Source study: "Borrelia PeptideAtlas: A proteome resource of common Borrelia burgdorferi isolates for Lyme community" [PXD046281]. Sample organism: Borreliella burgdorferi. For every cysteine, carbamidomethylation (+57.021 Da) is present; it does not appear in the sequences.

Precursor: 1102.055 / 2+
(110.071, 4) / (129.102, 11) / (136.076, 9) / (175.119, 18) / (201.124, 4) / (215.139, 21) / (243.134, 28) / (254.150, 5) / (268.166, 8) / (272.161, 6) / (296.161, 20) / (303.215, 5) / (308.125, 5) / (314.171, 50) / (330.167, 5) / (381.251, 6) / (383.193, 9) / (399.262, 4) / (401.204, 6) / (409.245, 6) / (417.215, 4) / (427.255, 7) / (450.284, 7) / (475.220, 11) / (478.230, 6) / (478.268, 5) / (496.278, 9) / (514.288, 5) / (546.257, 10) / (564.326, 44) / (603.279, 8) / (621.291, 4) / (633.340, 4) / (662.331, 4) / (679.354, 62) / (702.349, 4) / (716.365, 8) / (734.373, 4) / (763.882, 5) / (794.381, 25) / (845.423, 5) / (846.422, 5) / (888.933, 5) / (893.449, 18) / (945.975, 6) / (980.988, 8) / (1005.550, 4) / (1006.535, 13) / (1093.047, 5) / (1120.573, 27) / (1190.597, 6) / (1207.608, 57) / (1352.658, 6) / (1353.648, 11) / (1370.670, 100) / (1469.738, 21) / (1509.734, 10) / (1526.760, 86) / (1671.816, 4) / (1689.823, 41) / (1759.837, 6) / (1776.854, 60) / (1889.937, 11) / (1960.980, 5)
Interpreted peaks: 175.119 y1, 303.215 y2, 450.284 y3, 564.326 y4, 679.354 y5, 794.381 y6, 893.449 y7, 1006.535 y8, 1120.573 y9, 1207.608 y10, 1370.670 y11, 1469.738 y12, 1526.760 y13, 763.882 y13^2, 1689.823 y14, 845.423 y14^2, 1776.854 y15, 888.933 y15^2, 1889.937 y16, 1960.980 y17, 980.988 y17^2, 243.134 b2, 314.171 b3, 427.255 b4, 514.288 b5, 734.373 b7, 662.331 y5-17, 1352.658 y11-18, 1353.648 y11-17, 1509.734 y13-17, 1671.816 y14-18, 1759.837 y15-17, 296.161 b3-18, 409.245 b4-18, 496.278 b5-18, 716.365 b7-18, 215.139 a2, 399.262 a4, 1093.047 precursor-18^2, 201.124 internal LS, 254.150 internal ALS-18, 272.161 internal ALS, 308.125 internal SYG, 478.230 internal YSNL, 136.076 Imm-Y
Best hit: ELALSYGVYSNLVDN[Deamidated]NFKR
Confidence: highly likely
Calculated mass: 2202.0957 Da
Matched intensity: 88%
Bond coverage: 17 of 18
Precursor neutral mass: 2202.095 Da